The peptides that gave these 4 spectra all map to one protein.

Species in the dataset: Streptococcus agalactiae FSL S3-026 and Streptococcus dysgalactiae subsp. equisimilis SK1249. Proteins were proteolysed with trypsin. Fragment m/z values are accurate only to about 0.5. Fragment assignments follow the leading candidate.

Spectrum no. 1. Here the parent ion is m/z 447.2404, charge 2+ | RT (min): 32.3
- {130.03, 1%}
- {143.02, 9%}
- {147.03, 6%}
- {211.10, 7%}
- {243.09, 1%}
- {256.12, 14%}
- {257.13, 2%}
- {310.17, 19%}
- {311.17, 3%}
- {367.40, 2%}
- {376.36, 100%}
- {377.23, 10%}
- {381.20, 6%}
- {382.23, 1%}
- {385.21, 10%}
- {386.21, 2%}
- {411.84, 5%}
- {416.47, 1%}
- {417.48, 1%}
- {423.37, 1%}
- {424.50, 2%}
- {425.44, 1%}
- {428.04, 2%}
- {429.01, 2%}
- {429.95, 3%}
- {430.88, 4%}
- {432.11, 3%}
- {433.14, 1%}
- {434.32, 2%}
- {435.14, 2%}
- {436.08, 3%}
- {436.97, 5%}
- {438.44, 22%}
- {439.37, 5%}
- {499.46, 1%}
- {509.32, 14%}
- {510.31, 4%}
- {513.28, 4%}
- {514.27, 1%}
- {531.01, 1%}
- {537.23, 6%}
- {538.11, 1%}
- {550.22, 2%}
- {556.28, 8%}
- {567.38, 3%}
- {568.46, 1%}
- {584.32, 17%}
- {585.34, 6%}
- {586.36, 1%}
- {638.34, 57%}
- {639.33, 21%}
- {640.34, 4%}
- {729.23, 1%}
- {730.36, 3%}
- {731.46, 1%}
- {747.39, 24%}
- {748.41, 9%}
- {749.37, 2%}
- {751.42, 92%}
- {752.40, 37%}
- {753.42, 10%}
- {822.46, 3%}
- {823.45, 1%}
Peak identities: y(1) 147.03, y(2) 310.17, y(3) 381.20, y(4) 509.32, y(5) 638.34, y(6) 751.42, y(6)^2 376.36, y(7) 822.46, y(7)^2 411.84, b(2) 143.02, b(3) 256.12, b(4) 385.21, b(5) 513.28, b(6) 584.32, b(7) 747.39, b(6)-NH3 567.38, b(7)-NH3 730.36, a(6) 556.28, parent-H2O^2 438.44, y(3)+i 382.23, b(4)+i 386.21, y(4)+i 510.31, b(5)+i 514.27, b(6)-NH3+i 568.46, b(6)+i 585.34, y(5)+i 639.33, b(7)-NH3+i 731.46, b(7)+i 748.41, y(6)+i 752.40, y(7)+i 823.45
Ranking: {"AAIEQAYK": 0.99}

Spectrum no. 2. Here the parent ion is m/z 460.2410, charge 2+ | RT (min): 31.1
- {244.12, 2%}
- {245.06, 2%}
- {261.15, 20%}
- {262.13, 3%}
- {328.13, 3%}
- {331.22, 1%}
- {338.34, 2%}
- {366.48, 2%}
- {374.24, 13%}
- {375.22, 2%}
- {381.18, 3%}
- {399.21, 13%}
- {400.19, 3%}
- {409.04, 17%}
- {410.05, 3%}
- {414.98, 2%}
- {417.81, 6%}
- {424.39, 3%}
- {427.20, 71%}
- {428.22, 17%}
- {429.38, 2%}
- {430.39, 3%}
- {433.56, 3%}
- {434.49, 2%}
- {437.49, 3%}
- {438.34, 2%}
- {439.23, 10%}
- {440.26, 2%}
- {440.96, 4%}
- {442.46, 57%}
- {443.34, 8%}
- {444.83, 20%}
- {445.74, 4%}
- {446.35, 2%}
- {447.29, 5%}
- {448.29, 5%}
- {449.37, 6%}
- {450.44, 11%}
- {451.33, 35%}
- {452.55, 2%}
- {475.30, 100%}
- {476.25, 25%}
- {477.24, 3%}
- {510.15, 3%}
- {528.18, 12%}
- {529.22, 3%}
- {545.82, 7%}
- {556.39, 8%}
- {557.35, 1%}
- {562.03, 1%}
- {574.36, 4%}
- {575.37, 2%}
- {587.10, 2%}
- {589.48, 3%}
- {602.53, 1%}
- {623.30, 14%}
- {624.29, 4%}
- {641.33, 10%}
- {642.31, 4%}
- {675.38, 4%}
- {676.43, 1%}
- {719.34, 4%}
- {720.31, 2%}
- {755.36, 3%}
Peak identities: y(2) 261.15, y(3) 374.24, y(4) 475.30, y(5) 574.36, y(6) 675.38, y(2)-NH3 244.12, y(5)-H2O 556.39, b(3)-H2O 328.13, b(4)-H2O 427.20, b(5)-H2O 528.18, b(6)-H2O 641.33, b(7)-H2O 755.36, parent-H2O^2 451.33, y(3)+i 375.22, b(4)-H2O+i 428.22, y(4)+i 476.25, b(5)-H2O+i 529.22, y(5)+i 575.37, b(6)-H2O+i 642.31, y(6)+i 676.43
Ranking: {"EDTVTINK": 0.99}

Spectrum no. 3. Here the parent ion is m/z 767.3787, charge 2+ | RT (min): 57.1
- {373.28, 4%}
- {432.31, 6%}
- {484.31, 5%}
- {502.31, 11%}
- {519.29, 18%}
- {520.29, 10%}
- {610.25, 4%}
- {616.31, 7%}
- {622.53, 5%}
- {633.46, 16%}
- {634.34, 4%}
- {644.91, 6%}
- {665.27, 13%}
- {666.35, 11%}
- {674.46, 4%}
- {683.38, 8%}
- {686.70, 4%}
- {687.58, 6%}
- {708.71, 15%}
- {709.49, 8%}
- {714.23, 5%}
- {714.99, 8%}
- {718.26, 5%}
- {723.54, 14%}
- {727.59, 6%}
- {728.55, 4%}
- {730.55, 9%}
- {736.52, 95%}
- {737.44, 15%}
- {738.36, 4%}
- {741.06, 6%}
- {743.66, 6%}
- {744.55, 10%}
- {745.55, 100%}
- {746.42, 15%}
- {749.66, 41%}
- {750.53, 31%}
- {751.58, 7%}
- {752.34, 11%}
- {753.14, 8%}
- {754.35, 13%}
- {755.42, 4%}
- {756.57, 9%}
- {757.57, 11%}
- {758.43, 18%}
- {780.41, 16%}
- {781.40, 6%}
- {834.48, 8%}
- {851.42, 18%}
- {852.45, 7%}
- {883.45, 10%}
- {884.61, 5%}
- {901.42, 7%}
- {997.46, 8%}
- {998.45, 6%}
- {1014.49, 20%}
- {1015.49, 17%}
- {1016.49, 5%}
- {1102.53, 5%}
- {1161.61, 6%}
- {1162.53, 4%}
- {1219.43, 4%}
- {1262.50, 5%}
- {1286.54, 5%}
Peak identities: y(4) 432.31, y(5) 519.29, y(6) 633.46, y(7) 780.41, y(8) 851.42, y(9) 1014.49, y(10) 1161.61, b(4) 373.28, b(5) 520.29, b(6) 683.38, b(7) 754.35, b(8) 901.42, b(10) 1102.53, y(6)-NH3 616.31, y(8)-NH3 834.48, b(5)-H2O 502.31, b(6)-H2O 665.27, b(7)-H2O 736.52, b(8)-H2O 883.45, b(9)-H2O or y(9)-NH3 997.46, parent-H2O^2 758.43, y(6)+i 634.34, b(7)-H2O+i 737.44, b(7)+i 755.42, y(7)+i 781.40, y(8)+i 852.45, b(8)-H2O+i 884.61, y(10)+i 1162.53
Ranking: {"ASITFYAFNSNGNK": 0.90}

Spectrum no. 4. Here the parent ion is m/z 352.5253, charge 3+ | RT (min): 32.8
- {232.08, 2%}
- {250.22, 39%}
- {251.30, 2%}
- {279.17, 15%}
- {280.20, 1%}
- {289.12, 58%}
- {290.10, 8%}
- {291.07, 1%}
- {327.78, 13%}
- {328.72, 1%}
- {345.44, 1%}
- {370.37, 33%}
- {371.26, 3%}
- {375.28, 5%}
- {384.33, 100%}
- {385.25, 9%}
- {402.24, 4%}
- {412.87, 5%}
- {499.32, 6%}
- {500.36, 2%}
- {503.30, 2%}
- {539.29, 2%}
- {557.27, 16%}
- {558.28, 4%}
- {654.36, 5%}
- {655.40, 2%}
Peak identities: y(2) 232.08, y(3) 289.12, y(4) 402.24, y(5) 499.32, y(5)^2 250.22, b(5) 557.27, b(5)^2 279.17, b(6) 654.36, b(6)^2 327.78, b(7)^2 384.33, b(8)^2 412.87, b(7)-H2O^2 375.28, y(5)+i 500.36, b(5)+i 558.28, b(6)+i 655.40
Ranking: {"LRDGDPLGGR": 0.99}

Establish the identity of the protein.
DUF2815 family protein (WA04_11995, A0A837KUC0, Streptococcus agalactiae).

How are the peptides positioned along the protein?
EDTVTINK (40-47), AAIEQAYK (50-57), ASITFYAFNSNGNK (131-144), LRDGDPLGGR (156-165).

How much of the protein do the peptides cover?
40 out of 182 residues (22%).